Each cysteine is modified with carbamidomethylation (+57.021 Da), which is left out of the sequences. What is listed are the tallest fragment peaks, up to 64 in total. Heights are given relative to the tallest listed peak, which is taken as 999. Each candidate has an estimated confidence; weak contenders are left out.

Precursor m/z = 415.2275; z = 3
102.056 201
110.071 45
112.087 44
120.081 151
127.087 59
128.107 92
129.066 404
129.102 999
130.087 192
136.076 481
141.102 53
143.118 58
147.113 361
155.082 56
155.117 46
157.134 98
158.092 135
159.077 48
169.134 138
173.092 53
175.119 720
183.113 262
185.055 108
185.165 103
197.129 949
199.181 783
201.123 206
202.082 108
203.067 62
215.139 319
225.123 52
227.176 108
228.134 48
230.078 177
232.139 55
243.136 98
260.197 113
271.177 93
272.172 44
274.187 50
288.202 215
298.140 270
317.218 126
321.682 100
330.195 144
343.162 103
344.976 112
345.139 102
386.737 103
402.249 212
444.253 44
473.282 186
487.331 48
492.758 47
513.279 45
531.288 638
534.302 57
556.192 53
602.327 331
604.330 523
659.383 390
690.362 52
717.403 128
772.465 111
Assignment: EINDLKENIR
Probability correct: 99%
Molecular formula: C52H90N16O19
Calculated monoisotopic mass: 1242.6568 Da
Precursor mass error: +3.1 ppm
Share of listed intensity explained: 31%
Cleavages seen: 8 of 9
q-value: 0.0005
Measured neutral mass: 1242.661 Da
Order not shown by the fragments: E1-I2
What each peak is:
175.119,y1
531.288,y4
659.383,y5
215.139,a2
288.202,y2
402.249,y3
102.056,a1
330.195,y5^2
158.092,y1-NH3
772.465,y6
386.737,y6^2
343.162,int. IND
321.682,y5-NH3^2
243.136,b2
271.177,y2-NH3
225.123,b2-H2O
492.758,y8-NH3^2
513.279,y4-H2O
112.087,immonium R-NH3
444.253,y7^2

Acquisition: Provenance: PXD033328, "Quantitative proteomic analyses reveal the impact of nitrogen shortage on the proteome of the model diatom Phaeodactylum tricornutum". Sample from Phaeodactylum tricornutum. Conditions of this sample: strain: Pt1 CCMP2561; material: cells; time: 7 days. The protease used was trypsin. Instrument and fragmentation method: Q Exactive HF, HCD.